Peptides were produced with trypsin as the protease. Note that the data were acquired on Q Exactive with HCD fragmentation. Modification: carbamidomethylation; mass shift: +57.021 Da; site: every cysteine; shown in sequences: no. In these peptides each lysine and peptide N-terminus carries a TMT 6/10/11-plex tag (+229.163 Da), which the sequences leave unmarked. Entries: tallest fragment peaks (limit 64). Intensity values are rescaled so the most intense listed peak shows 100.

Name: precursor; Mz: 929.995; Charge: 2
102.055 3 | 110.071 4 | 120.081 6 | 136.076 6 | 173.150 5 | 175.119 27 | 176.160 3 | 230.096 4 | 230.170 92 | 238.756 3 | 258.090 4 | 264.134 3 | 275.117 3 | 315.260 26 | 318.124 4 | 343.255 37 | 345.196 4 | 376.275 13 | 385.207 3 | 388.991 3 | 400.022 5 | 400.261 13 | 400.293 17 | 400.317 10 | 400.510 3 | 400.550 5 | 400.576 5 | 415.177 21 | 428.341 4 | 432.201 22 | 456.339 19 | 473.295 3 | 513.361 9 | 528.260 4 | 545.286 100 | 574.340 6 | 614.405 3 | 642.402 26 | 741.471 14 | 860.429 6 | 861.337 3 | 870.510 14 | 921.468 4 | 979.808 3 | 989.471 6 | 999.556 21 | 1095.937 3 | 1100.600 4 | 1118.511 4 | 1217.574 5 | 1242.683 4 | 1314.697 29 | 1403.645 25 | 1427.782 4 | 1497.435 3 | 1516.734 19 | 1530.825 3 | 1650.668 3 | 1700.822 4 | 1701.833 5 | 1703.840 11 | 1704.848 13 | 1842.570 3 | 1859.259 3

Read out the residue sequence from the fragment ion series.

The precursor is at m/z 929.995, its charge is 2+, and its neutral mass is 1857.975 Da.

y series, C-terminal end first, starting from the mass of water plus a proton (19.018):
y1 175.119: +156.101 = R
y3 432.201: +257.082 = a gap (could be C(+57.02) + P, or E + Q, in either order)
y4 545.286: +113.085 = L/I
y ion 860.429: +315.143 = a gap that this step does not resolve
y ion 989.471: +129.042 = E
y ion 1118.511: +129.040 = E
y ion 1217.574: +99.063 = V
y ion 1403.645: +186.071 = a gap (could be W, or A + D, or E + G, in either order)
y ion 1516.734: +113.089 = L/I
What is left from the last y ion to MH+: 342.25 = L/I with the terminal +229.16

The b-ion series, read from the N-terminus, with a start of 1.007 (one proton):
b1 343.255: +342.248 = L/I with the terminal +229.16
b2 456.339: +113.084 = L/I
b3 513.361: +57.022 = G
b4 642.402: +129.041 = E
b5 741.471: +99.069 = V
b6 870.510: +129.039 = E
b7 999.556: +129.046 = E
b8 1100.600: +101.044 = T
b10 1314.697: +214.097 = a gap (could be D + V, in either order)
b11 1427.782: +113.085 = L/I
Last b -> MH+ - H2O (whole peptide): 413.19 = a gap that this step does not resolve

Combined: LLGEVEET[gap 214.097]L[gap 257.082]R. These steps give only the mass of each gap. L stands for leucine or isoleucine, which have the same mass.

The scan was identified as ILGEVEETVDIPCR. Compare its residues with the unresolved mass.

214.097 = VD (calculated 214.095)
257.082 = PC(+57.02) (calculated 257.083)
Calculated mass 1857.971 Da; observed 1857.975 Da.

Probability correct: 0.99
Fragment annotation:
102.055 immonium E
175.119 y1
230.096 internal-PC-28
230.170 tag ion
258.090 internal-PC
315.260 a1
318.124 y2-17
343.255 b1
415.177 y3-17
428.341 a2
432.201 y3
456.339 b2
513.361 b3
528.260 y4-17
545.286 y4
614.405 a4
642.402 b4
741.471 b5
860.429 y7
870.510 b6
989.471 y8
999.556 b7
1100.600 b8
1118.511 y9
1217.574 y10
1314.697 b10
1403.645 y12
1427.782 b11
1516.734 y13